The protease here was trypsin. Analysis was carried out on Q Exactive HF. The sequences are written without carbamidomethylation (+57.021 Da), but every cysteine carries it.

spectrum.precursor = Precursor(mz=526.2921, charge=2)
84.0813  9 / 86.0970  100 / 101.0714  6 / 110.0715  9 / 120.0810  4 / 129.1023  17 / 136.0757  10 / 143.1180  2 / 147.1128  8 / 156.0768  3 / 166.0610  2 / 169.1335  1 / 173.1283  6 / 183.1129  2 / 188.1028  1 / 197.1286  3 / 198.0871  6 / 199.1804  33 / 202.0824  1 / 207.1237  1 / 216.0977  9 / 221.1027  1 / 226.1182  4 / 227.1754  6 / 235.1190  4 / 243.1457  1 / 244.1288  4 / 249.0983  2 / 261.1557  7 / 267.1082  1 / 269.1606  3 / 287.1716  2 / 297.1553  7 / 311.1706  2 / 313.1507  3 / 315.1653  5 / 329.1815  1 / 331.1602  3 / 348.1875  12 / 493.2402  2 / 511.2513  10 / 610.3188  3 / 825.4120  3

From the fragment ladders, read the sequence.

The precursor's neutral mass is 1050.570 Da, given m/z 526.2921 and charge 2+.

y series, C-terminal residue first, counted from water plus a proton (19.018):
y1 147.1128: +128.0950 = K
y2 261.1557: +114.0429 = N
y3 348.1875: +87.0318 = S
y4 511.2513: +163.0638 = Y
y5 610.3188: +99.0675 = V
y7 825.4120: +215.0932 = a gap (could be N + T, or Q + S, in either order)
MH+ exceeds the last y ion by 226.16, corresponding to a mass that would fit L/I + L/I

So far the sequence reads (226.16 Da)(215.0932 Da)VYSNK, with masses in place of the unread parts.

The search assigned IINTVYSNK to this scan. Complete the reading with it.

- II: calculated 226.168, observed 226.16
- NT: calculated 215.091, observed 215.0932
The peptide's calculated mass is 1050.571 Da.

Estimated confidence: 99%
Peak annotations:
- K-NH3 immonium, 84.0813
- L/I immonium, 86.0970
- y1-H2O, 129.1023
- Y immonium, 136.0757
- y1, 147.1128
- NT-CO internal, 188.1028
- NT-H2O internal, 198.0871
- a2, 199.1804
- SN internal, 202.0824
- NT internal, 216.0977
- b2, 227.1754
- y2-H2O, 243.1457
- y2-NH3, 244.1288
- y2, 261.1557
- NTV-H2O internal, 297.1553
- INT-H2O internal, 311.1706
- NTV internal, 315.1653
- INT internal, 329.1815
- y3-NH3, 331.1602
- y3, 348.1875
- y4-H2O, 493.2402
- y4, 511.2513
- y5, 610.3188
- y7, 825.4120